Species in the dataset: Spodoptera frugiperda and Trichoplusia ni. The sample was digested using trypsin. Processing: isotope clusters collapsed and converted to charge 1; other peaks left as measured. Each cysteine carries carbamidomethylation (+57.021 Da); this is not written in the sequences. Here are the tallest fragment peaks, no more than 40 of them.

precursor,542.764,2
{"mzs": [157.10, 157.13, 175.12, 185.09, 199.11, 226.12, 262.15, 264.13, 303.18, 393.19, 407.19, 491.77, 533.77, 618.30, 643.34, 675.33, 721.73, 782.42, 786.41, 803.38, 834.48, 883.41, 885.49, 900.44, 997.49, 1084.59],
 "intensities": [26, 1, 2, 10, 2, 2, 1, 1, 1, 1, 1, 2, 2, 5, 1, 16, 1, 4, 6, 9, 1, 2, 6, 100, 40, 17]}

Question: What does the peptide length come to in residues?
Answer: 10 residues long.

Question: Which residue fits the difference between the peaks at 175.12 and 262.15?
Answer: The step is 87.03; serine (S) has residue mass 87.03 and matches it.

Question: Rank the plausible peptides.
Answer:
#1 SPPQGPQMSR - 99%

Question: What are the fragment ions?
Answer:
- y1, 175.12
- y2, 262.15
- y3, 393.19
- y5, 618.30
- y6, 675.33
- y7, 803.38
- y8, 900.44
- y9, 997.49
- b2, 185.09
- y8-NH3, 883.41
- b3-H2O, 264.13
- a2, 157.10
- prec-H2O^2, 533.77
- internal-PQ, 226.12

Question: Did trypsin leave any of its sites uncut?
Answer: No, none.

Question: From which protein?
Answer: RNA-binding protein lark isoform X1 (LOC118271581, A0A2H1VW38, Spodoptera frugiperda), residues 303 to 312 (other genes whose proteins hold it: 1).

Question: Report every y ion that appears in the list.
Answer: y1, y2, y3, y5, y6, y7, y8 and y9.

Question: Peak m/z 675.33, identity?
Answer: m/z 675.33 = y6; the last 6 residues (GPQMSR), charge 1+.